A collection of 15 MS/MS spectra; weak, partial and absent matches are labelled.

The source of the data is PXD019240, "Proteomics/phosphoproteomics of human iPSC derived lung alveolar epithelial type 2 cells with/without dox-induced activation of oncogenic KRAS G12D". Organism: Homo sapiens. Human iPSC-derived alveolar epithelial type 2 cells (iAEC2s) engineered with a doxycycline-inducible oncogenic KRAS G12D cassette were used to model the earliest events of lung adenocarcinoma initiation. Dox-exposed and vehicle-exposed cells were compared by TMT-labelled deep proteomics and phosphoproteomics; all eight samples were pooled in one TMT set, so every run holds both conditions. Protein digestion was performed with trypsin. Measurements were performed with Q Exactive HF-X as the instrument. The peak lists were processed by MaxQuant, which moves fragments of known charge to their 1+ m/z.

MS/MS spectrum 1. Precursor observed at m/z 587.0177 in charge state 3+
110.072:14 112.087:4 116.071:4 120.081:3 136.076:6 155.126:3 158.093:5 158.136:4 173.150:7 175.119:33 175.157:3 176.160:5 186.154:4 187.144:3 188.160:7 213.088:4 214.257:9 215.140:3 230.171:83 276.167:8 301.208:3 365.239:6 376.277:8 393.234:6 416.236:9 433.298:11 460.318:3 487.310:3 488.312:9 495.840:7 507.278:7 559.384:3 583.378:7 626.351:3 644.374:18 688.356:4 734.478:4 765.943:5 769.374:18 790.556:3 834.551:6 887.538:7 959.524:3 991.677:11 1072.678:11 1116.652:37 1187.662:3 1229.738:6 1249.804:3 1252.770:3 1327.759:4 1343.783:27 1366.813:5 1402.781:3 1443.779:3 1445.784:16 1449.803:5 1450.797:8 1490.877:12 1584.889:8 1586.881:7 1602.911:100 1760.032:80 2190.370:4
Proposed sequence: [TMT6plex]-YNFDVTK[TMT6plex]GK[TMT6plex] (confidence 90%)
Elemental formula: C73[13C]12H134N15[15N]3O21; Monoisotopic mass: 1758.0285 Da; Order not fixed by the main ion series: F3-D4, V5-T6
Ion assignments:
- whole tag, 230.171
- b4, 769.374
- y2, 433.298
- y1, 376.277
- y5^2, 495.840
- b2, 507.278
- imm. Y, 136.076
- b1, 393.234
- a1, 365.239
- y8, 1366.813
- imm. F, 120.081
- y3, 790.556
- y7, 1252.770
- a3, 626.351

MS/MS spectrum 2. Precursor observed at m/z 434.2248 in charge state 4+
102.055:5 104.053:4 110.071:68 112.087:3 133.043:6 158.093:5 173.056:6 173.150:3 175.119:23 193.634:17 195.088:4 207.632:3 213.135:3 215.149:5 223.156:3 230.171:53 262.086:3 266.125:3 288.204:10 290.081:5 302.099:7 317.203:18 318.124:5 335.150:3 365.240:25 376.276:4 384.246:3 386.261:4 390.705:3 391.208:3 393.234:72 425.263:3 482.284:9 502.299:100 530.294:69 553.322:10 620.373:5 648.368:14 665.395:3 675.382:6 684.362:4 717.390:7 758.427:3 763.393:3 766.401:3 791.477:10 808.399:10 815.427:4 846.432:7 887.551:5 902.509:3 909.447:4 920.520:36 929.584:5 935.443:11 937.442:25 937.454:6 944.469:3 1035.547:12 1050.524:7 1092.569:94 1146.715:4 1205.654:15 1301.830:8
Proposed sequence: [TMT6plex]-SPPHC[Carbamidomethyl]ELMAGHLR (confidence 99%)
Elemental formula: C71[13C]4H121N22[15N]O20S2; Monoisotopic mass: 1732.8704 Da; Order not fixed by the main ion series: P2-H4
Ion assignments:
- imm. H, 110.071
- whole tag, 230.171
- b6, 937.442
- y1, 175.119
- b1, 317.203
- b4, 648.368
- b5, 808.399
- y5, 553.322
- y2, 288.204
- y4, 482.284
- b7, 1050.524
- imm. C(cam), 133.043
- y1-NH3, 158.093
- a4, 620.373
- imm. E, 102.055
- imm. M, 104.053
- a6, 909.447
- y6, 684.362
- a2, 386.261
- internal AGH, 266.125
- y3^2, 213.135
- y3, 425.263
- imm. R-NH3, 112.087

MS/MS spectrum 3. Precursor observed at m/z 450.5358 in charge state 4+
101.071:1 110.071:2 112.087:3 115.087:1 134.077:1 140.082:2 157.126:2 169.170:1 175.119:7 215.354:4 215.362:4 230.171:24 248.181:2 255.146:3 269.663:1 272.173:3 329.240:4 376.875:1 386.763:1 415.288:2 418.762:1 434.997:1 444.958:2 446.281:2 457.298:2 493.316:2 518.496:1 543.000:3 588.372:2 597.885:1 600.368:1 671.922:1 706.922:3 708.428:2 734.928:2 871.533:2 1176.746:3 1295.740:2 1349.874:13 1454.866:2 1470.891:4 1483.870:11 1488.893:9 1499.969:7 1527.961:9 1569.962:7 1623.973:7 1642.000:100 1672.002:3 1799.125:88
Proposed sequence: [TMT6plex]-VQNK[TMT6plex]GQGK[TMT6plex]PR (confidence 90%)
Elemental formula: C70[13C]12H142N21[15N]3O20; Monoisotopic mass: 1798.1146 Da; Order not fixed by the main ion series: N3-K4, Q6-K8
Ion assignments:
- precursor, 1799.125
- whole tag, 230.171
- b8, 1527.961
- a8, 1499.969
- y1, 175.119
- y9, 1470.891
- b1, 329.240
- y2, 272.173
- imm. R-NH3, 112.087
- y2-NH3, 255.146
- y6, 871.533
- precursor-NH3^4, 446.281
- b5^2, 493.316
- b2, 457.298
- imm. Q, 101.071
- y8^2, 671.922

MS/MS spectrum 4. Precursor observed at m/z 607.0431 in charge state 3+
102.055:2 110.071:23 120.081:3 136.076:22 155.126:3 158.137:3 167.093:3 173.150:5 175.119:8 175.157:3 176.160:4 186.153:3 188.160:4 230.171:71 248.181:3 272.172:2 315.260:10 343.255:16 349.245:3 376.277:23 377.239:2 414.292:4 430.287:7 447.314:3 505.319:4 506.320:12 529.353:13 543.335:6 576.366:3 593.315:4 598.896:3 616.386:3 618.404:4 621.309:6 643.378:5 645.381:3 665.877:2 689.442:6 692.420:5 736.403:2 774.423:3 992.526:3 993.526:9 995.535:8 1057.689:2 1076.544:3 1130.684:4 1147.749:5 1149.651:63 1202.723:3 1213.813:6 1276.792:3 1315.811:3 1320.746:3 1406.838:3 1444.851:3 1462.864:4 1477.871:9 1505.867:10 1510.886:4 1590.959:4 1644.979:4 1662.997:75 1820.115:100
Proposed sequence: [TMT6plex]-LAEETK[TMT6plex]ALEK[TMT6plex] (confidence 90%)
Elemental formula: C73[13C]12H146N15[15N]3O24; Monoisotopic mass: 1818.1071 Da; Order not fixed by the main ion series: T5-K6
Ion assignments:
- whole tag, 230.171
- y1, 376.277
- b1, 343.255
- a1, 315.260
- y4, 689.442
- b3, 543.335
- y6, 1147.749
- b2, 414.292
- b6, 1130.684
- y3, 618.404
- y2, 505.319
- y7, 1276.792
- imm. E, 102.055

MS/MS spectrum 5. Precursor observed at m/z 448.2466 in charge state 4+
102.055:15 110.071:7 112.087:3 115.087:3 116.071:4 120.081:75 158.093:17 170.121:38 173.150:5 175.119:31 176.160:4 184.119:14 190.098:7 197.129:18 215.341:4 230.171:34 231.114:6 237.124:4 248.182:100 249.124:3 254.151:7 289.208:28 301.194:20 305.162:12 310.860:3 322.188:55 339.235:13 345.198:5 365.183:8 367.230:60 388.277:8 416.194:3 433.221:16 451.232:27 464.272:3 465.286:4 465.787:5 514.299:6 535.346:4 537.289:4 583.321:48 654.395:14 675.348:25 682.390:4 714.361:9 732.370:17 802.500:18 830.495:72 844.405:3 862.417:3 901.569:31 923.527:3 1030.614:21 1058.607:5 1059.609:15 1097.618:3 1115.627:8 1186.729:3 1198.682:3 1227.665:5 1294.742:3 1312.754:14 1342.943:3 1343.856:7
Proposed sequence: [TMT6plex]-SVMAAAQVAGLNC[Carbamidomethyl]LR (confidence 40%); alternatively other (confidence 60%)
Ion assignments:
- whole tag, 230.171
- y1, 175.119
- a1, 289.208
- y5, 675.348
- y6, 732.370
- y1-NH3, 158.093
- b10, 1115.627
- a2, 388.277
- b9, 1058.607
- imm. R-NH3, 112.087
- b10-H2O, 1097.618

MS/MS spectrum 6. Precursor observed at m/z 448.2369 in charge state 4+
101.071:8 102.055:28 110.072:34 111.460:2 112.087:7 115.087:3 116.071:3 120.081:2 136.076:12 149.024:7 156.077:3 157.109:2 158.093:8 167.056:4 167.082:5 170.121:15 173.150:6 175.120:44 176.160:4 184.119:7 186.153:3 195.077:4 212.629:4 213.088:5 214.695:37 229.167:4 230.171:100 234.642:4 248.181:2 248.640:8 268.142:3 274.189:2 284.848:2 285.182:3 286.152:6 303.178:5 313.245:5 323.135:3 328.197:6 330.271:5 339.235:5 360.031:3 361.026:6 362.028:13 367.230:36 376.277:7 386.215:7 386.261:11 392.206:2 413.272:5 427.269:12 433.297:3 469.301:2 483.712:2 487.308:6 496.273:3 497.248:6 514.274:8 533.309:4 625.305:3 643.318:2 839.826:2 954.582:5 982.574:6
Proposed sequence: [TMT6plex]-HEK[TMT6plex]ETEQM[Oxidation]QR (confidence 98%)
Elemental formula: C68[13C]8H126N20[15N]2O25S; Monoisotopic mass: 1788.9194 Da; Order not fixed by the main ion series: T5-M8
Ion assignments:
- whole tag, 230.171
- y1, 175.120
- b1, 367.230
- imm. H, 110.072
- imm. E, 102.055
- b3^2, 427.269
- imm. Q, 101.071
- b2^2, 248.640
- y1-NH3, 158.093
- y4-CH4SO, 514.274
- y3-CH4SO, 386.215
- b1^2, 184.119
- imm. R-NH3, 112.087
- b4, 982.574
- b4^3, 328.197
- y2-NH3, 286.152
- y2, 303.178
- a1, 339.235
- a4, 954.582
- b5-H2O^2, 533.309
- b3^3, 285.182
- b2, 496.273
- y1-H2O, 157.109
- y5-CH4SO, 643.318

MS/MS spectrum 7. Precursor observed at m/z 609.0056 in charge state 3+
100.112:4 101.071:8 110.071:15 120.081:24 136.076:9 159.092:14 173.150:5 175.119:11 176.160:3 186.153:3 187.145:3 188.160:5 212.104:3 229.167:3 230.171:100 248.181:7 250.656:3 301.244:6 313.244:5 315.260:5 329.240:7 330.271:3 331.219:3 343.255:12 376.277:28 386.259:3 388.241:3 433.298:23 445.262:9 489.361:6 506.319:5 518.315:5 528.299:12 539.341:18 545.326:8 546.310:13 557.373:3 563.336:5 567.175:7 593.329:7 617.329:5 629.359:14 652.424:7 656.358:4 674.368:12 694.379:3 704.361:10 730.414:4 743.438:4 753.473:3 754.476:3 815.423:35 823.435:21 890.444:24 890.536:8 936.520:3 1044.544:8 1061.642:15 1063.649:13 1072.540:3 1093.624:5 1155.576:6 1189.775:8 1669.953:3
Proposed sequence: [TMT6plex]-RQDADAWTLYK[TMT6plex] (confidence 99%)
Elemental formula: C77[13C]8H131N19[15N]2O23; Monoisotopic mass: 1823.9936 Da; Order not fixed by the main ion series: R1-D3, A4-D5, A6-W7
Ion assignments:
- whole tag, 230.171
- b5, 815.423
- y1, 376.277
- y2, 539.341
- imm. W, 159.092
- b3, 629.359
- imm. Y, 136.076
- imm. Q, 101.071
- a7, 1044.544
- y3, 652.424
- b8-H2O, 1155.576
- y4, 753.473
- b7, 1072.540

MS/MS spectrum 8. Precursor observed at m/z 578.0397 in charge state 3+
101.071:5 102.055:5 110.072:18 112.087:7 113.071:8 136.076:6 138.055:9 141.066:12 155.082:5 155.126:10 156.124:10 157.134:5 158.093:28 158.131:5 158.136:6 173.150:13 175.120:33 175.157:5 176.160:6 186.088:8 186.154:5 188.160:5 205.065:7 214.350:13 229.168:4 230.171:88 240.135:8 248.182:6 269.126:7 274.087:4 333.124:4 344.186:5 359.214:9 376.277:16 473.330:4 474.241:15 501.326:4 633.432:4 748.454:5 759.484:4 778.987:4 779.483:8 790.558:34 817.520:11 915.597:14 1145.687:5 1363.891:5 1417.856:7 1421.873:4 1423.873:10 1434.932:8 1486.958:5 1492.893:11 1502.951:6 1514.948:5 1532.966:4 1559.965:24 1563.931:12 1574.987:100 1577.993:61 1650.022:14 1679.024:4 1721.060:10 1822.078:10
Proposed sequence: [TMT6plex]-K[TMT6plex]TELAQK[TMT6plex]AR (confidence 90%)
Elemental formula: C68[13C]12H141N18[15N]3O20; Monoisotopic mass: 1731.0975 Da; Order not fixed by the main ion series: T2-E3, L4-A5, Q6-K7
Ion assignments:
- whole tag, 230.171
- y1, 175.120
- y1-NH3, 158.093
- y6, 915.597
- b3, 817.520
- imm. R-NH3, 112.087
- imm. Q, 101.071
- b7, 1486.958
- y8, 1145.687
- imm. E, 102.055
- b5^2, 501.326

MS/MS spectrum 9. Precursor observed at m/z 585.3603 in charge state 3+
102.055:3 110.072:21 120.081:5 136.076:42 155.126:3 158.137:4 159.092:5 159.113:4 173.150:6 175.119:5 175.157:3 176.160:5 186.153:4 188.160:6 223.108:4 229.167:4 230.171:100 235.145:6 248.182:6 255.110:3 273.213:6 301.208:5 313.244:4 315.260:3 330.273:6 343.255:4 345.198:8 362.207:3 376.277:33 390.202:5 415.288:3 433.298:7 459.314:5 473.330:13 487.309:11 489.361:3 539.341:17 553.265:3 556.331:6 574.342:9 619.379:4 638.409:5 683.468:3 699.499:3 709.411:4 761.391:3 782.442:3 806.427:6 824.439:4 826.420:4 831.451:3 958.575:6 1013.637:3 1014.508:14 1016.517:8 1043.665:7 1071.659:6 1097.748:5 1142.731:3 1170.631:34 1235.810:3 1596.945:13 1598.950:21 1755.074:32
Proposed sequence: [TMT6plex]-ATETEFIK[TMT6plex]K[TMT6plex] (confidence 90%)
Elemental formula: C72[13C]12H139N14[15N]3O22; Monoisotopic mass: 1753.0594 Da; Order not fixed by the main ion series: T2-E5, F6-K8
Ion assignments:
- whole tag, 230.171
- y1, 376.277
- a1, 273.213
- b1, 301.208
- imm. F, 120.081
- b5, 761.391
- imm. E, 102.055

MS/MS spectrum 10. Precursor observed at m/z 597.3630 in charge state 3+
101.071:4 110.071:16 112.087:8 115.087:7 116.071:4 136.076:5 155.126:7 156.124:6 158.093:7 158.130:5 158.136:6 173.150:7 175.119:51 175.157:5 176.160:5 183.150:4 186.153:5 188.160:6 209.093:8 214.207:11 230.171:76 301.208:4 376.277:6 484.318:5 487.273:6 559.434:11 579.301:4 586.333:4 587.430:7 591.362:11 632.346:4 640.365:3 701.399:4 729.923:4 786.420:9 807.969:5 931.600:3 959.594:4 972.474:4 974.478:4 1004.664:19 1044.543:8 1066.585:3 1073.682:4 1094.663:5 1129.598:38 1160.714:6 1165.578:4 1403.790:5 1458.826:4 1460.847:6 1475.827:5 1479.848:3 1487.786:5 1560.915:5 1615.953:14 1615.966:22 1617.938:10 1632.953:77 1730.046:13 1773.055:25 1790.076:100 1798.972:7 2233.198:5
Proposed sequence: [TMT6plex]-AGELADK[TMT6plex]K[TMT6plex]DR (confidence 90%)
Elemental formula: C69[13C]12H139N18[15N]3O23; Monoisotopic mass: 1789.0666 Da; Order not fixed by the main ion series: G2-E3, L4-D6, K7-D9
Ion assignments:
- precursor, 1790.076
- whole tag, 230.171
- y1, 175.119
- b9, 1615.966
- y4, 1004.664
- precursor-H2O^3, 591.362
- b6, 786.420
- imm. R-NH3, 112.087
- y1-NH3, 158.093
- b3, 487.273
- b1, 301.208

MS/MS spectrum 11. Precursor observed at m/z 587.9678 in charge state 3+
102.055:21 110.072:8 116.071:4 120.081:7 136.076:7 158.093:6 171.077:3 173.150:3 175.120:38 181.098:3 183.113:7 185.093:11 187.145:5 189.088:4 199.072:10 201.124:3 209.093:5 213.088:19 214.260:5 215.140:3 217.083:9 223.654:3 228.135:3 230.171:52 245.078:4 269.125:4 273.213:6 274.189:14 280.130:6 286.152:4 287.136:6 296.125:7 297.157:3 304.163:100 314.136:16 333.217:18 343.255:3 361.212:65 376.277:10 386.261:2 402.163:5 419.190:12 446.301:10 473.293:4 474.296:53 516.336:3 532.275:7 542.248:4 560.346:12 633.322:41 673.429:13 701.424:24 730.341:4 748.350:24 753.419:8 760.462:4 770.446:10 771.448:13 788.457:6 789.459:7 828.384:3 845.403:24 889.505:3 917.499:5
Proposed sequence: [TMT6plex]-MINLSEPDTIDER (confidence 99%)
Elemental formula: C71[13C]4H125N18[15N]O27S; Monoisotopic mass: 1760.8818 Da; Order not fixed by the main ion series: N3-L4
Ion assignments:
- y2, 304.163
- b1, 361.212
- b2, 474.296
- whole tag, 230.171
- y5, 633.322
- y1, 175.120
- y6, 748.350
- y7, 845.403
- b4, 701.424
- imm. E, 102.055
- internal PD, 213.088
- a1, 333.217
- internal SEP, 314.136
- a4, 673.429
- a3, 560.346
- y3, 419.190
- internal PD-CO, 185.093
- b5-H2O, 770.446
- a2, 446.301
- internal SE-H2O, 199.072
- internal SE, 217.083
- internal SEP-H2O, 296.125
- y4, 532.275
- internal LS-H2O, 183.113
- y1-NH3, 158.093
- y2-NH3, 287.136
- b5, 788.457
- y3-NH3, 402.163
- b6, 917.499
- internal TI-CO, 187.145
- y2-H2O, 286.152
- internal SE-CO, 189.088
- a5, 760.462
- internal PDTID, 542.248
- internal DE, 245.078
- y6-H2O, 730.341
- internal IN, 228.135
- y7-NH3, 828.384
- internal TI, 215.140
- internal LS, 201.124
- a6, 889.505

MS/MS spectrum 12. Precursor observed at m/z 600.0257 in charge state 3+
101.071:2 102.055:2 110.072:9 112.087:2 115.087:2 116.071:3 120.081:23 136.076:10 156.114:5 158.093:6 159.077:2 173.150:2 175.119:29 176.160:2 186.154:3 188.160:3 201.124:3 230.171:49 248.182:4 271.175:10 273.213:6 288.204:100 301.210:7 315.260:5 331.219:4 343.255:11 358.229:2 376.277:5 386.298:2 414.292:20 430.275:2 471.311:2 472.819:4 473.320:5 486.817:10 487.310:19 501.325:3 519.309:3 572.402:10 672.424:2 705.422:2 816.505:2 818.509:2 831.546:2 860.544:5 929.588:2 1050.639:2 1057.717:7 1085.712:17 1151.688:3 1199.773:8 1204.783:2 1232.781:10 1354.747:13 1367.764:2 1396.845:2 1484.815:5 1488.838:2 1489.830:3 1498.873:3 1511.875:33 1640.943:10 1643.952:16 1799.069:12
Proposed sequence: [TMT6plex]-ASGGK[TMT6plex]LIFYDLR (confidence 99%)
Elemental formula: C78[13C]8H138N18[15N]2O21; Monoisotopic mass: 1797.0554 Da; Order not fixed by the main ion series: S2-K5, Y9-D10
Ion assignments:
- y2, 288.204
- whole tag, 230.171
- y1, 175.119
- imm. F, 120.081
- b7, 1085.712
- y2-NH3, 271.175
- imm. Y, 136.076
- b8, 1232.781
- b6^2, 486.817
- a7, 1057.717
- b1, 301.210
- y1-NH3, 158.093
- a1, 273.213
- imm. R-NH3, 112.087
- b5^2, 430.275
- a8, 1204.783

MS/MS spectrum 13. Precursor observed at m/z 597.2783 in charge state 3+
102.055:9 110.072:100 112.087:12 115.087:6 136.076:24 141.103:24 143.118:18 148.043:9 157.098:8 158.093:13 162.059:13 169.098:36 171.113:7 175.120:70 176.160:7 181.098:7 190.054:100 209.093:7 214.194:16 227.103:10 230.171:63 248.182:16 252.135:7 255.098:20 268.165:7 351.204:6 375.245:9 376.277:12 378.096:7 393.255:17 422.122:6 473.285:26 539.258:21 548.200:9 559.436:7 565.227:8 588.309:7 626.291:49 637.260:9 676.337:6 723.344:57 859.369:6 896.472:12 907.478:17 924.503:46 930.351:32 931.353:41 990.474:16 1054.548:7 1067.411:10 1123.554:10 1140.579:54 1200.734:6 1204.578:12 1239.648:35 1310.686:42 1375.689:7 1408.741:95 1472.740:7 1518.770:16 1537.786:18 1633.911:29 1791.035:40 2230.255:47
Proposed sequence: [Acetyl]-M[Oxidation]EPAVSEPM[Oxidation]RDQVAR (confidence 90%)
Elemental formula: C72H120N22O27S2; Monoisotopic mass: 1788.8135 Da; Order not fixed by the main ion series: E2-V5, S6-R10, Q12-A14
Ion assignments:
- b1, 190.054
- y1, 175.120
- y10-CH4SO, 1140.579
- y8-CH4SO, 924.503
- y12-CH4SO, 1310.686
- y11-CH4SO, 1239.648
- y4, 473.285
- b2-CH4SO, 255.098
- a1, 162.059
- y1-NH3, 158.093
- imm. R-NH3, 112.087
- y10, 1204.578
- imm. E, 102.055
- y5, 588.309

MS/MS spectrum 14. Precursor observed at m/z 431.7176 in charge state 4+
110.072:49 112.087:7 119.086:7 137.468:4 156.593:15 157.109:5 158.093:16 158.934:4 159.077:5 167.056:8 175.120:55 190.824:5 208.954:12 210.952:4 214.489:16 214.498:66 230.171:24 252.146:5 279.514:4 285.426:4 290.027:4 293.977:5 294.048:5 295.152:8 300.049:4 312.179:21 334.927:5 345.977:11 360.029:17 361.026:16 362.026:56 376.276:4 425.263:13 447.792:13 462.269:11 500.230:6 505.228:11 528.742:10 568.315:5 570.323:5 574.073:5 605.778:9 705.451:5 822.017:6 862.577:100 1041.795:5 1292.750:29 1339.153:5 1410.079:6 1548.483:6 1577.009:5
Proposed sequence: [TMT6plex]-C[Carbamidomethyl]DAQTHGGATALHR (confidence 90%)
Elemental formula: C67[13C]4H115N24[15N]O23S; Monoisotopic mass: 1722.8423 Da; Order not fixed by the main ion series: C1-D2, A3-G7, A9-A11
Ion assignments:
- y1, 175.120
- imm. H, 110.072
- whole tag, 230.171
- y2, 312.179
- y1-NH3, 158.093
- y2^2, 156.593
- y3, 425.263
- b2, 505.228
- b8^2, 528.742
- b10-H2O^2, 605.778
- y2-NH3, 295.152
- imm. R-NH3, 112.087
- b7^2, 500.230
- y1-H2O, 157.109

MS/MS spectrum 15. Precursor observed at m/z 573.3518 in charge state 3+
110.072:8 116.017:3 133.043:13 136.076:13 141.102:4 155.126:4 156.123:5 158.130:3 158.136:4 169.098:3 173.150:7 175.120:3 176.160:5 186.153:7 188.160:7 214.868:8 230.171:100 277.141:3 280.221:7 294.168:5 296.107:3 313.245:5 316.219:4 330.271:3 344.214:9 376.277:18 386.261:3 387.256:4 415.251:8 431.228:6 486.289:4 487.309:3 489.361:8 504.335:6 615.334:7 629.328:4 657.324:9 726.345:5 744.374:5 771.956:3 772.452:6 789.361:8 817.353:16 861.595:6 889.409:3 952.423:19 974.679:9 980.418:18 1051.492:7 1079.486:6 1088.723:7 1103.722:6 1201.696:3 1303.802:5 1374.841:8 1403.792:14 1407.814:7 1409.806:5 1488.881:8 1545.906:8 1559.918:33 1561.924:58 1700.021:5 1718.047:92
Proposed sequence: [TMT6plex]-NAAEEQK[TMT6plex]LK[TMT6plex] (confidence 90%)
Elemental formula: C67[13C]12H135N16[15N]3O22; Monoisotopic mass: 1717.0343 Da; Order not fixed by the main ion series: Q6-K7
Ion assignments:
- whole tag, 230.171
- precursor, 1718.047
- y1, 376.277
- b1, 344.214
- y4, 974.679
- b2, 415.251
- y8, 1374.841
- y2, 489.361
- b4, 615.334
- y5, 1103.722
- y7, 1303.802
- b5, 744.374
- a1, 316.219
- a2, 387.256
- b3, 486.289